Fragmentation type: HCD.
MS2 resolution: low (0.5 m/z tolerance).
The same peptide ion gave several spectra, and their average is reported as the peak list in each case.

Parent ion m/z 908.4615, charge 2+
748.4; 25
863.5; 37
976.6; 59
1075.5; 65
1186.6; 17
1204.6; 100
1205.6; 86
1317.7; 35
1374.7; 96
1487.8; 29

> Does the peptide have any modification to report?
Modifications to report: none.

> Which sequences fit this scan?
1) AQELGIEVIDEAEMLR	confident, 99%

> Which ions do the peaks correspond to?
y6 748.4, y7 863.5, y8 976.6, y9 1075.5, y10-H2O 1186.6, y10 1204.6, y10 isotope 1205.6, y11 1317.7, y12 1374.7, y13 1487.8

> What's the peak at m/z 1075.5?
The peak at m/z 1075.5 comes from y9, that is, the last 9 residues (VIDEAEMLR), charge 1+.

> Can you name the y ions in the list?
y6, y7, y8, y9, y10, y11, y12 and y13.

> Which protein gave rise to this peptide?
DNA ligase (ligA, P15042), residues 652 to 667.